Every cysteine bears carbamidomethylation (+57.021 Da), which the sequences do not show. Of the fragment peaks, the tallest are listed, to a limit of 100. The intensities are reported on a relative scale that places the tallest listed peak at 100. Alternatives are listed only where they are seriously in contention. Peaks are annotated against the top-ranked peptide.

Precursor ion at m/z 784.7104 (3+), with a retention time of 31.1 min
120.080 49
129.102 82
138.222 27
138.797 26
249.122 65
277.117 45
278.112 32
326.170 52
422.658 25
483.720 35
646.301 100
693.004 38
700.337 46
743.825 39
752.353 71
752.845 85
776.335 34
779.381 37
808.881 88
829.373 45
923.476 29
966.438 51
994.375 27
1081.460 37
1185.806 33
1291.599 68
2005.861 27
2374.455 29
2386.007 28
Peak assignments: y5 at 700.337, y6 +E at 829.373, y7 +H at 966.438, y7 2+ at 483.720, y8 +D at 1081.460, y10 +PI at 1291.599, y10 2+ at 646.301, y13 2+ +PEV at 808.881, b2 +FE at 277.117, a2 at 249.122, PEV internal at 326.170, immonium F at 120.080
Candidate: FEETTKPEVPIDHEYYAQR
Estimated confidence: very likely, 90%
Other contenders: -
Mods: none
Error: +1.0 ppm
Explained intensity: 50%
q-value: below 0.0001
From protein: B30.2/SPRY domain-containing protein (gid-1, Q9XWK4)
Location: 268-286
Taxon: Caenorhabditis elegans
Neutral mass: 2351.109 Da

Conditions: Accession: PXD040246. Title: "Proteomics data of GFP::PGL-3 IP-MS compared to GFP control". The sample material stems from Caenorhabditis elegans. Experimental condition: material: embryos; treatment: heat stress (26 °C); extract: GFP-Trap immunoprecipitation. Enzyme: trypsin. MS2 spectra: HCD, acquired on Orbitrap Exploris 480.